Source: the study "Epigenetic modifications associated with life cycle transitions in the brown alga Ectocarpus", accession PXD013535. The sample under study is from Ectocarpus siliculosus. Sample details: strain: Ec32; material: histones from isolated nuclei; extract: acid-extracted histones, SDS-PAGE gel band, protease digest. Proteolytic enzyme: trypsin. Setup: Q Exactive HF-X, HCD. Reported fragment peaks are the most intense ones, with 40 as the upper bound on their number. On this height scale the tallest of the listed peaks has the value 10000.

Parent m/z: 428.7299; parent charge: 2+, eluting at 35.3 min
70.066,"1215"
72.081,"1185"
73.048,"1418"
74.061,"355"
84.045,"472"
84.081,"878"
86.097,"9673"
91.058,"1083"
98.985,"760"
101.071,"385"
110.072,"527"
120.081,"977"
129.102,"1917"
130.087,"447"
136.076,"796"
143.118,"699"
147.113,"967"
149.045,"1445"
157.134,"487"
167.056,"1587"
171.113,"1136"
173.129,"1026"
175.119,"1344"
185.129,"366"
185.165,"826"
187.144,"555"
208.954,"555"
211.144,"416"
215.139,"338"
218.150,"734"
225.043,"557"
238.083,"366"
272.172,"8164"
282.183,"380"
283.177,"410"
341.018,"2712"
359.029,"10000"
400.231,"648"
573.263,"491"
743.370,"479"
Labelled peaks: [(70.066, "immonium P"), (86.097, "immonium L/I"), (143.118, "a2"), (171.113, "b2"), (175.119, "y1"), (272.172, "y2"), (573.263, "y5"), (743.370, "y7")]
Candidate: IGLADDPR
Certainty: very high
Monoisotopic mass: 855.4450 Da; Precursor mass error: +0.3 ppm; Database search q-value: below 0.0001; Protein: Uncharacterized protein (Esi_0220_0027, D8LIN0); Observed mass: 855.445 Da